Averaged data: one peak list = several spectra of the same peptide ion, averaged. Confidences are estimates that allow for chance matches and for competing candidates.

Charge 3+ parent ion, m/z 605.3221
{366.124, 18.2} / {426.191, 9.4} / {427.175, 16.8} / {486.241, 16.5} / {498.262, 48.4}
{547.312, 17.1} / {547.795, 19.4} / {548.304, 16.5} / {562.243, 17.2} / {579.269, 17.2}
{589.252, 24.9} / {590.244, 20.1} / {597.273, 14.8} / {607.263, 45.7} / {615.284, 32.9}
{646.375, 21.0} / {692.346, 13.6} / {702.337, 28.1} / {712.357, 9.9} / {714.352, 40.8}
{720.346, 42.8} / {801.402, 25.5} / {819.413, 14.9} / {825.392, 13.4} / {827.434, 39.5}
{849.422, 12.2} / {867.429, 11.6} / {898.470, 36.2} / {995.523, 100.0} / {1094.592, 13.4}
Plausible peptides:
- QLSDYIVPALVEAMHK: confident, 99%
Modifications: none | Formula: C82H132N20O24S | Theoretical neutral mass: 1812.9444 Da | Explained intensity: 86% | Bonds covered: 8 of 15 | Stretches of unproven order: Q1-Y5, A13-K16
Ion assignments:
995.523,y9
498.262,y9 2+
607.263,b5
720.346,b6
714.352,y6
827.434,y7
898.470,y8
615.284,y5
702.337,b6-H2O
801.402,b7-H2O
589.252,b5-H2O
590.244,b5-NH3
547.795,y10 2+
366.124,internal-SDY
579.269,a5
427.175,b4-NH3
548.304,y10 2+ isotope
486.241,y4
819.413,b7
597.273,y5-H2O
692.346,a6
1094.592,y10
426.191,b4-H2O

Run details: Biological source: Zea mays. Fragmented by CID.